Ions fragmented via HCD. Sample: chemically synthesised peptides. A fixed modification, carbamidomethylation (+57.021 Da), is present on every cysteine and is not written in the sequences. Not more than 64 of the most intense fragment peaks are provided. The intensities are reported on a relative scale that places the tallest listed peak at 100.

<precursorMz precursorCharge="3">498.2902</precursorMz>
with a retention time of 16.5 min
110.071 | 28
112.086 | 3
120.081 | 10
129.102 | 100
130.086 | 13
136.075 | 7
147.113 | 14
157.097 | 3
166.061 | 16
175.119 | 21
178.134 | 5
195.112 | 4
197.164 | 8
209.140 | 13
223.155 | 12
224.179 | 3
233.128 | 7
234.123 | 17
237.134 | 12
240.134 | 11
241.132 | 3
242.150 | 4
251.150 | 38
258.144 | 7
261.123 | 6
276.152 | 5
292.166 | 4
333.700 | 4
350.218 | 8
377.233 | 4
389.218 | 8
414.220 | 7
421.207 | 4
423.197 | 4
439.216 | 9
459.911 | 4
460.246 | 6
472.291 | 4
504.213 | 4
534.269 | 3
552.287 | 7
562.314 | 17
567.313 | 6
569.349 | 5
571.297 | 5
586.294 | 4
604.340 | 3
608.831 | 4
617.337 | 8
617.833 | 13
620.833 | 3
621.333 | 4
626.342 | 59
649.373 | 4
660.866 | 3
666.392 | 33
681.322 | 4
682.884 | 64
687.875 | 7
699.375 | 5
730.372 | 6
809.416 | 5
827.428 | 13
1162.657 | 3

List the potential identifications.
* KLQEATRPPPTVR, probability 99%

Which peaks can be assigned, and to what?
112.086 -> Imm-R-NH3, 175.119 -> y1+, 292.166 -> int PPP, 333.700 -> y6++, 472.291 -> y4+, 562.314 -> y10++, 617.337 -> y11-H2O++, 617.833 -> y11-NH3++, 626.342 -> y11++, 666.392 -> y6+, 682.884 -> y12++
Likely also present: LHVGEKPYKYEK (3+, m/z 497.60): 147.113 -> y1+, 251.150 -> b2+, 350.218 -> b3+, 439.216 -> y3+, 567.313 -> y4+, 730.372 -> y5+, 827.428 -> y6+